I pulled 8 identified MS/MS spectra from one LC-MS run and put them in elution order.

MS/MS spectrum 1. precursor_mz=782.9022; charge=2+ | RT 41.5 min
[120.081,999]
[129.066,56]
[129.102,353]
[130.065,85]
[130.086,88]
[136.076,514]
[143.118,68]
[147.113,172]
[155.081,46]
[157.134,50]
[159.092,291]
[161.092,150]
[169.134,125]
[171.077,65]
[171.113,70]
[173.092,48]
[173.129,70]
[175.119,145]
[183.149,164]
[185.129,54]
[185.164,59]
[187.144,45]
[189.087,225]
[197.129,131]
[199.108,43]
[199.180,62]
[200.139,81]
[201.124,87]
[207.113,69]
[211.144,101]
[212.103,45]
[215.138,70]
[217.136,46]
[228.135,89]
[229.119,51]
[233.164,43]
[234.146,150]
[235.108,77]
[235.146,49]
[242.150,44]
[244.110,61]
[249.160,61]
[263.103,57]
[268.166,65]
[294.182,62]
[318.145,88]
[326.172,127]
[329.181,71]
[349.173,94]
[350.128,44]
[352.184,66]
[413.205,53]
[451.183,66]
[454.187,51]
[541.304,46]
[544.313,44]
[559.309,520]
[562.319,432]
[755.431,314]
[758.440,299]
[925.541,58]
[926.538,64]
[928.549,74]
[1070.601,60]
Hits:
#1 TSFDWGIPVPIDSK with an M+3 precursor | 99%
Formula: C73H108N16O22
Backbone bonds with an ion: 8 of 13
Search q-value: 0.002
Order not shown by the fragments: T1-S2, F3-D4, G6-I7, P8-V9, P10-I11
Fragment matches:
| m/z | ion |
|---|---|
| 147.113 | y1 |
| 234.146 | y2 |
| 349.173 | y3 |
| 559.309 | y5 |
| 755.431 | y7 |
| 925.541 | y9 |
| 189.087 | b2 |
| 451.183 | b4 |
| 129.102 | y1-H2O |
| 130.086 | y1-NH3 |
| 541.304 | y5-H2O |
| 171.077 | b2-H2O |
| 318.145 | b3-H2O |
| 161.092 | a2 |
| 143.118 | internal GI-CO |
| 169.134 | internal PV-CO |
| 171.113 | internal GI |
| 183.149 | internal IP-CO |
| 197.129 | internal PV |
| 201.124 | internal ID-CO |
| 207.113 | internal SF-CO |
| 211.144 | internal IP |
| 229.119 | internal ID |
| 235.108 | internal SF |
| 244.110 | internal WG |
| 263.103 | internal FD |
| 268.166 | internal GIP |
| 294.182 | internal PVP |
| 326.172 | internal PID |
| 413.205 | internal PIDS |
| 120.081 | immonium F |
| 159.092 | immonium W |
| 926.538 | y9 isotope |

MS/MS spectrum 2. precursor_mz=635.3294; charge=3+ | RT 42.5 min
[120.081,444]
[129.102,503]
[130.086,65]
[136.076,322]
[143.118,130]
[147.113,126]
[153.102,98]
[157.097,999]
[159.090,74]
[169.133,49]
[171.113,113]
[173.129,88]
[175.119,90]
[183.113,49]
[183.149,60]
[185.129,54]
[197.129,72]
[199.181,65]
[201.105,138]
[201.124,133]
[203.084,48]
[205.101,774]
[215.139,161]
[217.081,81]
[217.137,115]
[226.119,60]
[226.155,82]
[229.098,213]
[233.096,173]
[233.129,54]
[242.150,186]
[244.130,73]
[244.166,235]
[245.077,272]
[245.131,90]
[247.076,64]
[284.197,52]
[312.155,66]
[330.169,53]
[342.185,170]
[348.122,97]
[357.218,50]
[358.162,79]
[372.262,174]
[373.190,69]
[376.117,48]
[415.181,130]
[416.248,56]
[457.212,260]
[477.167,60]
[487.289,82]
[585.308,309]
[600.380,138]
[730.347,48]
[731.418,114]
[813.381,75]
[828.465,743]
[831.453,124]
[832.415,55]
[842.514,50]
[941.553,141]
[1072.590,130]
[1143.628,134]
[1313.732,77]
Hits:
#1 TMDEIGLAMLPMLDKPK with an M+1 precursor | 99%
Formula: C83H143N19O25S3
Backbone bonds with an ion: 13 of 16
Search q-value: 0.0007
Order not shown by the fragments: T1-M2, G6-L7, M12-L13
Fragment matches:
| m/z | ion |
|---|---|
| 147.113 | y1 |
| 244.166 | y2 |
| 372.262 | y3 |
| 487.289 | y4 |
| 731.418 | y6 |
| 828.465 | y7 |
| 941.553 | y8 |
| 1072.590 | y9 |
| 1143.628 | y10 |
| 1313.732 | y12 |
| 233.096 | b2 |
| 348.122 | b3 |
| 477.167 | b4 |
| 129.102 | y1-H2O |
| 130.086 | y1-NH3 |
| 226.155 | y2-H2O |
| 813.381 | b8-H2O |
| 205.101 | a2 |
| 242.150 | internal GLA |
| 284.197 | internal IGL |
| 342.185 | internal MLP |
| 358.162 | internal DEI |
| 373.190 | internal GLAM |
| 376.117 | internal MDE |
| 415.181 | internal DEIG |
| 457.212 | internal PMLD |
| 585.308 | internal PMLDK |

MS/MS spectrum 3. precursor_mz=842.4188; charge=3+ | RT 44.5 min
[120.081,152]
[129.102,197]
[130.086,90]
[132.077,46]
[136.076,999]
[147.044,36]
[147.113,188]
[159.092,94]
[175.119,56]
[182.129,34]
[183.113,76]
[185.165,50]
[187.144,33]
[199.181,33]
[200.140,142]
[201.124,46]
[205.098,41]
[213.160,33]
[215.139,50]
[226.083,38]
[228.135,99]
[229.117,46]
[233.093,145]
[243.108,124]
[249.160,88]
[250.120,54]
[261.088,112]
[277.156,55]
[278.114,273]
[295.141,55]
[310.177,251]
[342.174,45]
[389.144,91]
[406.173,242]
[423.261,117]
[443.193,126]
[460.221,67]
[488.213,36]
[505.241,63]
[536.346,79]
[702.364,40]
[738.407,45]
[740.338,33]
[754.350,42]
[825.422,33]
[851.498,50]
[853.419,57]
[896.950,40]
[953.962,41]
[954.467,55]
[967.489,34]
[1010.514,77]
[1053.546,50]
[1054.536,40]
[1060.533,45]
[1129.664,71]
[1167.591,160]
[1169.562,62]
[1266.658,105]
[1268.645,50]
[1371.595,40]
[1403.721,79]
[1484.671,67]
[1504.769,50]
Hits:
#1 YNQVIDTWTHVNSDLSDILYK with an M+1 precursor | 99%
Formula: C114H170N28O37
Backbone bonds with an ion: 14 of 20
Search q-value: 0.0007
Order not shown by the fragments: Y1-N2, D6-W8, S13-L15, S16-D17
Fragment matches:
| m/z | ion |
|---|---|
| 147.113 | y1 |
| 310.177 | y2 |
| 423.261 | y3 |
| 536.346 | y4 |
| 738.407 | y6 |
| 1053.546 | y9 |
| 1167.591 | y10 |
| 1266.658 | y11 |
| 1403.721 | y12 |
| 702.364 | y12++ |
| 1504.769 | y13 |
| 953.962 | y16++ |
| 1010.514 | y17++ |
| 278.114 | b2 |
| 406.173 | b3 |
| 505.241 | b4 |
| 129.102 | y1-H2O |
| 130.086 | y1-NH3 |
| 261.088 | b2-NH3 |
| 389.144 | b3-NH3 |
| 488.213 | b4-NH3 |
| 250.120 | a2 |
| 183.113 | internal LS-H2O |
| 185.165 | internal VI-CO |
| 200.140 | internal QV-CO |
| 201.124 | internal LS |
| 213.160 | internal VI |
| 228.135 | internal QV |
| 229.117 | internal ID |
| 243.108 | internal NQ |
| 249.160 | internal LY-CO |
| 277.156 | internal LY |
| 136.076 | immonium Y |
| 159.092 | immonium W |
| 954.467 | y16++ isotope |

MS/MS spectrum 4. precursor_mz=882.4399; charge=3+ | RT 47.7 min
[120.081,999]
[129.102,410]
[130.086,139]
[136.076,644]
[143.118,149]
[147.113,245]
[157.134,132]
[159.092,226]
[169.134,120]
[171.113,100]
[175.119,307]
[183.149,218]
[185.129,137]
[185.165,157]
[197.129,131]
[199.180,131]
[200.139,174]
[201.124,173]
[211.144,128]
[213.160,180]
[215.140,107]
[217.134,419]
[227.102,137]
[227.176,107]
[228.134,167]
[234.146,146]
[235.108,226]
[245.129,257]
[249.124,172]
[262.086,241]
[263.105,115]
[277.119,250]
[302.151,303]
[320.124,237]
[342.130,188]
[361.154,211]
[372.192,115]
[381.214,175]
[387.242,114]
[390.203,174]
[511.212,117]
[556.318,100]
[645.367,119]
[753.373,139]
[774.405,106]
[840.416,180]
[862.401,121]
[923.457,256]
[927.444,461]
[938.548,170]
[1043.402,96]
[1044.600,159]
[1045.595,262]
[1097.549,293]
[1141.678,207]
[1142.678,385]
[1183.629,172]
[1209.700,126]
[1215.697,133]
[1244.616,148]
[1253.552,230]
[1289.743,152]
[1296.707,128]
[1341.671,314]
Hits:
#1 EFLLAAESVDDIPFGISSSADVFSK with an M+1 precursor | 99%
Formula: C120H182N26O41
Backbone bonds with an ion: 13 of 24
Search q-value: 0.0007
From protein: Protein disulfide-isomerase (P4HB, P09102)
Order not shown by the fragments: E1-F2, L4-A6, S8-I12, G15-I16, S19-V22
Fragment matches:
| m/z | ion |
|---|---|
| 147.113 | y1 |
| 234.146 | y2 |
| 381.214 | y3 |
| 753.373 | y7 |
| 840.416 | y8 |
| 927.444 | y9 |
| 1097.549 | y11 |
| 1244.616 | y12 |
| 1341.671 | y13 |
| 277.119 | b2 |
| 390.203 | b3 |
| 645.367 | b6 |
| 774.405 | b7 |
| 129.102 | y1-H2O |
| 130.086 | y1-NH3 |
| 372.192 | b3-H2O |
| 556.318 | b5-H2O |
| 249.124 | a2 |
| 302.151 | internal PFG |
| 120.081 | immonium F |

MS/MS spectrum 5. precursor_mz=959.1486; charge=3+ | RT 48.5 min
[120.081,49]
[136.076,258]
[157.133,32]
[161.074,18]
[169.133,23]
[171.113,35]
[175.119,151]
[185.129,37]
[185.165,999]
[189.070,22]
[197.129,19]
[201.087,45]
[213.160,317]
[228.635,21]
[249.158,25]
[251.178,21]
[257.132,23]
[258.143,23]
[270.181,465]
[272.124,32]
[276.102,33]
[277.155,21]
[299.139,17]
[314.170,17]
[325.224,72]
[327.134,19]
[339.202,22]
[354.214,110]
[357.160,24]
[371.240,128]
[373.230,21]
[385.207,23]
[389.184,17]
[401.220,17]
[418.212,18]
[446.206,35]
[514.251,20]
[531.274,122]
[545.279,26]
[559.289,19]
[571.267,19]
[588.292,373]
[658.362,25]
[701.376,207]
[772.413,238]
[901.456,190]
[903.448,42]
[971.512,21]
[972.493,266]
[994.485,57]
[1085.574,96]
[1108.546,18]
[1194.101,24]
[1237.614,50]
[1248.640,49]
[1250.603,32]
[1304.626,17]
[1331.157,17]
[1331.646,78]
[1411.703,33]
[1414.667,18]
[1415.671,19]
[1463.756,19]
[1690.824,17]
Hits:
#1 VIGMSGLLDGSRFEYYLAEAIGC[Carbamidomethyl]PVR with an M+2 precursor | 99%
Formula: C128H201N33O38S2
Backbone bonds with an ion: 17 of 25
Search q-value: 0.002
Order not shown by the fragments: V1-I2, S5-G6, L8-D9, G10-E14, P24-V25
Fragment matches:
| m/z | ion |
|---|---|
| 175.119 | y1 |
| 371.240 | y3 |
| 531.274 | y4 |
| 588.292 | y5 |
| 701.376 | y6 |
| 772.413 | y7 |
| 901.456 | y8 |
| 972.493 | y9 |
| 1085.574 | y10 |
| 1248.640 | y11 |
| 1411.703 | y12 |
| 994.485 | y17++ |
| 1108.546 | y19++ |
| 213.160 | b2 |
| 270.181 | b3 |
| 401.220 | b4 |
| 545.279 | b6 |
| 658.362 | b7 |
| 354.214 | y3-NH3 |
| 571.267 | y5-NH3 |
| 185.165 | a2 |
| 373.230 | a4 |
| 157.133 | internal LA-CO |
| 161.074 | internal GM-CO |
| 169.133 | internal PV-CO |
| 171.113 | internal IG |
| 185.129 | internal LA |
| 189.070 | internal GM |
| 197.129 | internal PV |
| 201.087 | internal AE |
| 249.158 | internal YL-CO |
| 258.143 | internal SGL |
| 272.124 | internal AEA |
| 276.102 | internal GMS |
| 277.155 | internal YL |
| 299.139 | internal YY-CO |
| 314.170 | internal LAE |
| 327.134 | internal YY |
| 357.160 | internal C[Carbamidomethyl]PV |
| 385.207 | internal LAEA |
| 389.184 | internal IGMS |
| 120.081 | immonium F |
| 136.076 | immonium Y |

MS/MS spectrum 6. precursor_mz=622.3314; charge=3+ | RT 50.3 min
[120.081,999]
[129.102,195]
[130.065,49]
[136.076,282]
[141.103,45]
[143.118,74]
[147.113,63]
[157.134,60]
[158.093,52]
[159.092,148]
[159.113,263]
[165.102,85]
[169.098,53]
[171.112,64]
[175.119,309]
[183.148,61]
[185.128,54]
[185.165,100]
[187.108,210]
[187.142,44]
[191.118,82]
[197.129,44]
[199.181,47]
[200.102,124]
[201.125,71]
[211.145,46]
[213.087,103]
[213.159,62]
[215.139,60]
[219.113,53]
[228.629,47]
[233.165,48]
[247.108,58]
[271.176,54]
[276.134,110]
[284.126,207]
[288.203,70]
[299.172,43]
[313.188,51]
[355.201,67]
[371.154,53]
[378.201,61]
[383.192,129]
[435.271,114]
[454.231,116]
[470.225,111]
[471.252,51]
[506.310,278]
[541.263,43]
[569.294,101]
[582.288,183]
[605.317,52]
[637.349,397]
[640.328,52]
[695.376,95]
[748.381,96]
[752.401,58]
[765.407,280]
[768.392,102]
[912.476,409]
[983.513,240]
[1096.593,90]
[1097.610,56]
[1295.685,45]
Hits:
#1 VSPDAVAQLAFQMAFLR with an M+1 precursor | 99%
Formula: C85H134N22O23S
Backbone bonds with an ion: 13 of 16
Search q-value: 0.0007
From protein: Carnitine O-palmitoyltransferase 2, mitochondrial (CPT2, A0A8V0ZWG4)
Order not shown by the fragments: V1-S2, P3-A5
Fragment matches:
| m/z | ion |
|---|---|
| 175.119 | y1 |
| 288.203 | y2 |
| 435.271 | y3 |
| 506.310 | y4 |
| 637.349 | y5 |
| 765.407 | y6 |
| 912.476 | y7 |
| 983.513 | y8 |
| 1096.593 | y9 |
| 1295.685 | y11 |
| 187.108 | b2 |
| 470.225 | b5 |
| 569.294 | b6 |
| 640.328 | b7 |
| 768.392 | b8 |
| 158.093 | y1-NH3 |
| 271.176 | y2-NH3 |
| 748.381 | y6-NH3 |
| 169.098 | b2-H2O |
| 159.113 | a2 |
| 143.118 | internal AV-CO |
| 157.134 | internal LA-CO |
| 171.112 | internal AV |
| 185.128 | internal LA |
| 191.118 | internal AF-CO |
| 200.102 | internal AQ |
| 213.087 | internal PD |
| 219.113 | internal AF |
| 276.134 | internal FQ |
| 284.126 | internal PDA |
| 299.172 | internal VAQ |
| 313.188 | internal AQL |
| 371.154 | internal SPDA |
| 383.192 | internal PDAV |
| 454.231 | internal PDAVA |
| 582.288 | internal PDAVAQ |
| 120.081 | immonium F |

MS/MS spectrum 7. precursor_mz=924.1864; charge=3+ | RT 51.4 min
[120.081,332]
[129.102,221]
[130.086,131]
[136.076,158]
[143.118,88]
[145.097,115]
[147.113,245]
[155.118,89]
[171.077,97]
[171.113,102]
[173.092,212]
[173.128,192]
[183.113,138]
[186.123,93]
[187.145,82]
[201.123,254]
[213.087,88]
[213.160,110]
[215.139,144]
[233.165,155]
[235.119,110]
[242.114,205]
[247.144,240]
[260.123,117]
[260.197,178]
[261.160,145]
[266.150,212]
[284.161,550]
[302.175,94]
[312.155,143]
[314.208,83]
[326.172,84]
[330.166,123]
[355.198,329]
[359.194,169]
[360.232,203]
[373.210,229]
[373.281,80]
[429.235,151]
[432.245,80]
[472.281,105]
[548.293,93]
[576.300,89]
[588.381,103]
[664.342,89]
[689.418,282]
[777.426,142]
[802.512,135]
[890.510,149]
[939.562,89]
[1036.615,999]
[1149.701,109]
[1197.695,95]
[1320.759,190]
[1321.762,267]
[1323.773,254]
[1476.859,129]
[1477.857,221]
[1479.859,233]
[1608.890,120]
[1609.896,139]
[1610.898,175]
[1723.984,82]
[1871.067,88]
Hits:
#1 LSTAVDTLVFLMGVGNLPHITSQLIK with an M+3 precursor | 85%
#2 LSTAVDTLVFLMGVGN[Deamidated]LPHITSQLIK with an M+2 precursor | 15%
A deamidated peptide is hard to tell from a heavier isotope of the unmodified one.
Formula: C126H211N31O36S
Backbone bonds with an ion: 15 of 25
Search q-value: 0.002
Order not shown by the fragments: L1-S2, D6-M12, G13-V14, G15-N16, S22-Q23
Fragment matches (first sequence):
| m/z | ion |
|---|---|
| 147.113 | y1 |
| 260.197 | y2 |
| 373.281 | y3 |
| 187.145 | y3++ |
| 588.381 | y5 |
| 689.418 | y6 |
| 802.512 | y7 |
| 939.562 | y8 |
| 1036.615 | y9 |
| 1149.701 | y10 |
| 1320.759 | y12 |
| 1476.859 | y14 |
| 201.123 | b2 |
| 302.175 | b3 |
| 373.210 | b4 |
| 472.281 | b5 |
| 129.102 | y1-H2O |
| 130.086 | y1-NH3 |
| 183.113 | b2-H2O |
| 284.161 | b3-H2O |
| 355.198 | b4-H2O |
| 173.128 | a2 |
| 143.118 | internal AV-CO |
| 145.097 | internal TA-CO |
| 171.113 | internal AV |
| 173.092 | internal TA |
| 213.160 | internal LV |
| 215.139 | internal TL |
| 233.165 | internal FL-CO |
| 235.119 | internal PH |
| 242.114 | internal STA-H2O |
| 247.144 | internal VF |
| 260.123 | internal STA |
| 261.160 | internal FL |
| 312.155 | internal DTL-H2O |
| 314.208 | internal TLV |
| 330.166 | internal DTL |
| 359.194 | internal STAV |
| 429.235 | internal VDTL |
| 664.342 | internal PHITSQ |
| 120.081 | immonium F |
| 1321.762 | y12 isotope |
| 1477.857 | y14 isotope |

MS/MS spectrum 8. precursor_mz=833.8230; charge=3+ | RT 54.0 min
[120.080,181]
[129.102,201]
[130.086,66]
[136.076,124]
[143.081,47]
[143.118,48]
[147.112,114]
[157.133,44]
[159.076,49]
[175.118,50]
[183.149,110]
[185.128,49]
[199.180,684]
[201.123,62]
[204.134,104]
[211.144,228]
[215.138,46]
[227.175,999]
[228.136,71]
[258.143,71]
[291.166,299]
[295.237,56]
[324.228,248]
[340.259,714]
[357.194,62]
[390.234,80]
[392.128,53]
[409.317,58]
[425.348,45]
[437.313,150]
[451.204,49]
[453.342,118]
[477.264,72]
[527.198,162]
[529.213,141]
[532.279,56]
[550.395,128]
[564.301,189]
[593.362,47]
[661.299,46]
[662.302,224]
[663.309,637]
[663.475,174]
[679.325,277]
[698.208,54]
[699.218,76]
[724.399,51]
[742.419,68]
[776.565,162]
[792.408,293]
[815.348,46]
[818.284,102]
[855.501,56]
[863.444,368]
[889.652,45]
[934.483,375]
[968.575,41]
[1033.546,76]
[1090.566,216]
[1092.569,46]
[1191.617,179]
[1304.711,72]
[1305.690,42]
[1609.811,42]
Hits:
#1 LIILPLIISSMITGVAALDSSVSGK with an M+1 precursor | 99%
Formula: C113H200N26O34S
Backbone bonds with an ion: 21 of 24
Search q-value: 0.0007
From protein: Amino acid transporter (SLC1A1, A0A8V0YD30)
Order not shown by the fragments: S9-M11
Fragment matches:
| m/z | ion |
|---|---|
| 147.112 | y1 |
| 204.134 | y2 |
| 291.166 | y3 |
| 390.234 | y4 |
| 477.264 | y5 |
| 564.301 | y6 |
| 679.325 | y7 |
| 792.408 | y8 |
| 863.444 | y9 |
| 934.483 | y10 |
| 1033.546 | y11 |
| 1090.566 | y12 |
| 1191.617 | y13 |
| 1304.711 | y14 |
| 1609.811 | y17 |
| 227.175 | b2 |
| 340.259 | b3 |
| 453.342 | b4 |
| 550.395 | b5 |
| 663.475 | b6 |
| 776.565 | b7 |
| 889.652 | b8 |
| 129.102 | y1-H2O |
| 130.086 | y1-NH3 |
| 662.302 | y7-NH3 |
| 199.180 | a2 |
| 425.348 | a4 |
| 143.081 | internal AA |
| 157.133 | internal AL-CO |
| 159.076 | internal TG |
| 183.149 | internal LP-CO |
| 185.128 | internal AL |
| 201.123 | internal IS |
| 211.144 | internal LP |
| 215.138 | internal IT |
| 228.136 | internal GVA |
| 258.143 | internal TGV |
| 324.228 | internal ILP |
| 437.313 | internal IILP |
| 663.309 | y7-NH3 isotope |

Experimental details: Enzyme used for proteolysis: trypsin. Mass spectrometer: Q Exactive HF. Fragmentation method: HCD.